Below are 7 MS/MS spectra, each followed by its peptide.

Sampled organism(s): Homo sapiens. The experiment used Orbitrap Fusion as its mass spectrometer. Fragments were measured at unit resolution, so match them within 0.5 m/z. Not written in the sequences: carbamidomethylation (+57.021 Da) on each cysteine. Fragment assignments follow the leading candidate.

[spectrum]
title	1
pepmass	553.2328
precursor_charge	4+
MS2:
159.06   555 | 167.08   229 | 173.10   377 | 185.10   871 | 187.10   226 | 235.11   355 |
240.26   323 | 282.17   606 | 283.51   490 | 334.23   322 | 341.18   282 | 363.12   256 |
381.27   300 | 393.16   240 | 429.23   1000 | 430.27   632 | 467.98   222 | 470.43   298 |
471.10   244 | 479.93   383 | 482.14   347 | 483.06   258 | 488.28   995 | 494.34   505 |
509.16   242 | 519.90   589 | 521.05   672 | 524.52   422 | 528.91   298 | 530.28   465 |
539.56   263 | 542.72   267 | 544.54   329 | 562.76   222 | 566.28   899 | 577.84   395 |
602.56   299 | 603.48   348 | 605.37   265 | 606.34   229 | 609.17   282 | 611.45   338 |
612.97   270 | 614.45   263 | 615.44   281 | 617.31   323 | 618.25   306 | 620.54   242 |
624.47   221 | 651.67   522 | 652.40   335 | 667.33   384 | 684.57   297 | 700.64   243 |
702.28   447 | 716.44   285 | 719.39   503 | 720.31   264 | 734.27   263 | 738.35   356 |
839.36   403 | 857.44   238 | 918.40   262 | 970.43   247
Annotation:
| m/z | ion |
|---|---|
| 185.10 | y1 +R(+10) |
| 282.17 | y2 +P |
| 429.23 | y3 +F |
| 566.28 | y4 +H |
| 667.33 | y5 +T |
| 738.35 | y6 +A |
| 839.36 | y7 +T |
| 970.43 | y8 +M |
| 577.84 | y10 2+ +PS |
| 381.27 | b3 +ENH |
| 167.08 | y1-H2O |
| 363.12 | b3-H2O |
| 734.27 | b7-H2O |
| 479.93 | b9-H3PO4 2+ |
Best hit: ENHGQADHS(ph)PSMTATHFPR(+10)
Assignment confidence: 0.95
Observed mass: 2208.902 Da

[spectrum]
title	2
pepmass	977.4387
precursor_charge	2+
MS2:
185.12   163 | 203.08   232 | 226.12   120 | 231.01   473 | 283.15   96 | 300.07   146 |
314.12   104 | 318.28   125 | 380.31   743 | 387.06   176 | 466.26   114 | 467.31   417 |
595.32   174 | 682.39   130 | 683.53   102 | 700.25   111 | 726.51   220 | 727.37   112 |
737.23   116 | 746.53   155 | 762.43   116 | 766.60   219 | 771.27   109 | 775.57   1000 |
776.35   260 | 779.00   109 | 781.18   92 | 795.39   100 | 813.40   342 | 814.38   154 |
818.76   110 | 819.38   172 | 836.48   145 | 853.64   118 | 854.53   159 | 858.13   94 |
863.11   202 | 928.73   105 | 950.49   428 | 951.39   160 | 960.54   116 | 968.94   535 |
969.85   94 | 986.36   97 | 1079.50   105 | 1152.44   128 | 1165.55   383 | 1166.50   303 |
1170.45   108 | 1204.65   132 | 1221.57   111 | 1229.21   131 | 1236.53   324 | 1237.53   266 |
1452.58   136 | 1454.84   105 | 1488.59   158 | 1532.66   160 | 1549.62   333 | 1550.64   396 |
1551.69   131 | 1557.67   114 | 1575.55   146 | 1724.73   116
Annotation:
| m/z | ion |
|---|---|
| 283.15 | y2 +QK(+8) |
| 380.31 | y3 +P |
| 467.31 | y4 +S |
| 595.32 | y5 +Q |
| 726.51 | y6 +M |
| 813.40 | y7 +S |
| 950.49 | y8 +H |
| 1165.55 | y10 +SQ |
| 1236.53 | y11 +A |
| 1452.58 | y13 +SE |
| 1549.62 | y14 +P |
| 775.57 | y14 2+ |
| 231.01 | b2 +TE |
| 318.28 | b3 +S |
| 836.48 | b16 2+ |
| 795.39 | y7-H2O |
| 1532.66 | y14-NH3 |
| 300.07 | b3-H2O |
| 387.06 | b4-H2O |
| 700.25 | b7-H2O |
| 771.27 | b8-H2O |
| 986.36 | b10-H2O |
| 1557.67 | b15-NH3 |
| 203.08 | a2 |
| 727.37 | y6 iso1 |
| 814.38 | y7 iso1 |
| 951.39 | y8 iso1 |
| 1166.50 | y10 iso1 |
| 1237.53 | y11 iso1 |
| 1550.64 | y14 iso1 |
Best hit: TESSPSEASQHSMQSPQK(+8)
Assignment confidence: 0.99
Observed mass: 1952.863 Da

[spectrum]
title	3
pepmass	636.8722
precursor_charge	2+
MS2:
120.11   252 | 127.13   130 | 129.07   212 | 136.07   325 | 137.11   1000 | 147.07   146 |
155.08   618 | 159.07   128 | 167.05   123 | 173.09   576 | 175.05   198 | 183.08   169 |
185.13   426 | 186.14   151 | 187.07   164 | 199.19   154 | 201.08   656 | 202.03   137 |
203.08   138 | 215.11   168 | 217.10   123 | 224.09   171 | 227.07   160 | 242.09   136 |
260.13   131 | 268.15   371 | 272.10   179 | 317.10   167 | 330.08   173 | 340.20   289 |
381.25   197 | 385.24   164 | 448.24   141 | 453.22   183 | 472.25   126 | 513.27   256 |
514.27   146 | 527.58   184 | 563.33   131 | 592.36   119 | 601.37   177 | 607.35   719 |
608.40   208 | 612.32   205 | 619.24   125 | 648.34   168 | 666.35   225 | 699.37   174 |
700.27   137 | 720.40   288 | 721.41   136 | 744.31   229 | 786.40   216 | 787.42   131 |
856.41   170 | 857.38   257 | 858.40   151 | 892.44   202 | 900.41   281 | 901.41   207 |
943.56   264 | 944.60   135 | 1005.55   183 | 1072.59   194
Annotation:
| m/z | ion |
|---|---|
| 155.08 | y1 +K(+8) |
| 268.15 | y2 +L |
| 381.25 | y3 +I |
| 607.35 | y5 +PE |
| 720.40 | y6 +L |
| 856.41 | y7 +K(+8) |
| 943.56 | y8 +S |
| 472.25 | y8 2+ |
| 1072.59 | y9 +E |
| 601.37 | y10 2+ +E |
| 201.08 | b2 +AE |
| 330.08 | b3 +E |
| 666.35 | b6 +SK(+8)L |
| 892.44 | b8 +PE |
| 1005.55 | b9 +I |
| 137.11 | y1-H2O |
| 183.08 | b2-H2O |
| 648.34 | b6-H2O |
| 173.09 | a2 |
| 608.40 | y5 iso1 |
| 721.41 | y6 iso1 |
| 944.60 | y8 iso1 |
Best hit: AEESK(+8)LPEILK(+8)
Assignment confidence: 0.99
Observed mass: 1271.730 Da

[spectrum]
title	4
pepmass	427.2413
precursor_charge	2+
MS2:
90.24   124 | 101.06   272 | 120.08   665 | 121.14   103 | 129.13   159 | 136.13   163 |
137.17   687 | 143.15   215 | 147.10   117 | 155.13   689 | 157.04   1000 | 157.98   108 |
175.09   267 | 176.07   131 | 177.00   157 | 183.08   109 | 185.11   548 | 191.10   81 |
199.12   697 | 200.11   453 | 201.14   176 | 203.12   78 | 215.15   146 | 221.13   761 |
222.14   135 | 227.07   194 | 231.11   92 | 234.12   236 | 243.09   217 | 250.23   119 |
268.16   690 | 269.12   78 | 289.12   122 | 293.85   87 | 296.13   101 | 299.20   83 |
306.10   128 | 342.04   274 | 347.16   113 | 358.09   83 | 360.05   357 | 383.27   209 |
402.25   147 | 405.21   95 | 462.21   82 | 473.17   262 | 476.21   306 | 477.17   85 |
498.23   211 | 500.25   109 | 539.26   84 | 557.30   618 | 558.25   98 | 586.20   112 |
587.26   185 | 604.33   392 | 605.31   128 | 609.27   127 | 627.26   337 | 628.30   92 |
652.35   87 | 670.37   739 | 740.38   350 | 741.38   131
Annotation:
| m/z | ion |
|---|---|
| 155.13 | y1 +K(+8) |
| 268.16 | y2 +L |
| 383.27 | y3 +D |
| 498.23 | y4 +D |
| 627.26 | y5 +E |
| 740.38 | y6 +L |
| 227.07 | b2 +IL |
| 586.20 | b5 +EDD |
| 137.17 | y1-H2O |
| 250.23 | y2-H2O |
| 609.27 | y5-H2O |
| 199.12 | a2 |
| 628.30 | y5 iso1 |
| 741.38 | y6 iso1 |
Best hit: ILEDDLK(+8)
Assignment confidence: 0.99
Observed mass: 852.468 Da

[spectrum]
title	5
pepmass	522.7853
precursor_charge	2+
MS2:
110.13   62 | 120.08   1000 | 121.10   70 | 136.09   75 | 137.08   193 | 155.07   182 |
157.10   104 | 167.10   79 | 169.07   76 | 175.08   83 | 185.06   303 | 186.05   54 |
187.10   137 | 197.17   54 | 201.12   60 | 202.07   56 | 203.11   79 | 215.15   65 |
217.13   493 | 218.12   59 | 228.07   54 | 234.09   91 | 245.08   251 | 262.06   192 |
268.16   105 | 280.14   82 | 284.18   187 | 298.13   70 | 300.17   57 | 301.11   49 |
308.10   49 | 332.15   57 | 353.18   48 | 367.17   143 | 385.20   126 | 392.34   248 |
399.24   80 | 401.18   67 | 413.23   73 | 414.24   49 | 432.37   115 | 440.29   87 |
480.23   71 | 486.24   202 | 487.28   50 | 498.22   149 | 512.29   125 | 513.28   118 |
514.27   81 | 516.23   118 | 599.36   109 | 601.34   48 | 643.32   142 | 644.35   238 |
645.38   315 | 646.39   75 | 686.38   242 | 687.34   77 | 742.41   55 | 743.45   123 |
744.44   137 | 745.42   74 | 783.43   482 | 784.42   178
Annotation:
| m/z | ion |
|---|---|
| 155.07 | y1 +K(+8) |
| 268.16 | y2 +I |
| 399.24 | y3 +M |
| 486.24 | y4 +S |
| 599.36 | y5 +I |
| 300.17 | y5 2+ |
| 686.38 | y6 +S |
| 783.43 | y7 +P |
| 392.34 | y7 2+ |
| 262.06 | b2 +FN |
| 137.08 | y1-H2O |
| 245.08 | b2-NH3 |
| 234.09 | a2 |
| 487.28 | y4 iso1 |
| 687.34 | y6 iso1 |
| 784.42 | y7 iso1 |
Best hit: FNPSISMIK(+8)
Assignment confidence: 0.99
Observed mass: 1043.556 Da

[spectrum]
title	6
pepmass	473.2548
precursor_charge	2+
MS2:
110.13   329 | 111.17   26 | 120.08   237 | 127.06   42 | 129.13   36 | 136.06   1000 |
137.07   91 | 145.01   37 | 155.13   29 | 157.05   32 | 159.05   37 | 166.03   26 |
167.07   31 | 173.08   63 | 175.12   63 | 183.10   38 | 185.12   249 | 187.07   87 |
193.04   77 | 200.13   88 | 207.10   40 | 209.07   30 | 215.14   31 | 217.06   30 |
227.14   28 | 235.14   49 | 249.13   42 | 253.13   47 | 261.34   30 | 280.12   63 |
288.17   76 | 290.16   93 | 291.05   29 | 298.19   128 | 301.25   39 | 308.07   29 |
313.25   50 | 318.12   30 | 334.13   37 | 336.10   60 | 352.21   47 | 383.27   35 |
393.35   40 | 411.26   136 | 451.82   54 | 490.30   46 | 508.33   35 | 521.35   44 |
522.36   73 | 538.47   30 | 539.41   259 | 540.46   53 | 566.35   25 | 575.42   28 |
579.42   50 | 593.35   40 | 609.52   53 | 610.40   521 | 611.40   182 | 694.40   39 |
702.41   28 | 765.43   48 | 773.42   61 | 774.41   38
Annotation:
| m/z | ion |
|---|---|
| 185.12 | y1 +R(+10) |
| 298.19 | y2 +L |
| 411.26 | y3 +I |
| 539.41 | y4 +Q |
| 610.40 | y5 +A |
| 773.42 | y6 +Y |
| 173.08 | b2 +DG |
| 336.10 | b3 +Y |
| 167.07 | y1-H2O |
| 522.36 | y4-NH3 |
| 593.35 | y5-NH3 |
| 155.13 | b2-H2O |
| 318.12 | b3-H2O |
| 145.01 | a2 |
| 308.07 | a3 |
| 136.06 | imm Y |
| 540.46 | y4 iso1 |
| 611.40 | y5 iso1 |
| 774.41 | y6 iso1 |
Best hit: DGYAQILR(+10)
Assignment confidence: 0.99
Observed mass: 944.495 Da

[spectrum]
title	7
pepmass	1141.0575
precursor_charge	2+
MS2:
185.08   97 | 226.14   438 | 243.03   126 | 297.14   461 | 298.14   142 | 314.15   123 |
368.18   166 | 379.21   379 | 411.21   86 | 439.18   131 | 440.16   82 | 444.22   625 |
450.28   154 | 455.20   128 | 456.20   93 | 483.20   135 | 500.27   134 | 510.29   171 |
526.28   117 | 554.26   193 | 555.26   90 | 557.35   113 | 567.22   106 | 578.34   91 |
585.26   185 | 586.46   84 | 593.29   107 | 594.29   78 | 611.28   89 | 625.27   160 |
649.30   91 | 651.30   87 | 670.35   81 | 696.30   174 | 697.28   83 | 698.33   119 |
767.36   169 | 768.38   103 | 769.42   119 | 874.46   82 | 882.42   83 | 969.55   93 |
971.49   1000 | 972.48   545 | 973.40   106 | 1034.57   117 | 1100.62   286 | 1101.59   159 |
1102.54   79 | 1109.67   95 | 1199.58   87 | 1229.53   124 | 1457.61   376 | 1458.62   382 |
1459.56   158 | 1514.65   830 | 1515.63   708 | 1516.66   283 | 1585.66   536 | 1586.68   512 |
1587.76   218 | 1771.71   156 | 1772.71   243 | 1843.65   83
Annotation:
| m/z | ion |
|---|---|
| 185.08 | y1 +R(+10) |
| 379.21 | y3 +PP |
| 450.28 | y4 +A |
| 578.34 | y5 +Q |
| 649.30 | y6 +A |
| 874.46 | y8 +PQ |
| 971.49 | y9 +P |
| 1100.62 | y10 +E |
| 1229.53 | y11 +E |
| 1457.61 | y13 +PM |
| 1514.65 | y14 +G |
| 1585.66 | y15 +A |
| 1771.71 | y16 +W |
| 439.18 | b5 |
| 510.29 | b6 +A |
| 696.30 | b7 +W |
| 767.36 | b8 +A |
| 411.21 | a5 |
| 1034.57 | y19 2+ or b11-H2O |
| 697.28 | b7 iso1 |
| 768.38 | b8 iso1 |
| 972.48 | y9 iso1 |
| 1101.59 | y10 iso1 |
| 1458.62 | y13 iso1 |
| 1515.63 | y14 iso1 |
| 1586.68 | y15 iso1 |
Best hit: AAAPQAWAGPMEEPPQAQAPPR(+10)
Assignment confidence: 0.99
Observed mass: 2280.100 Da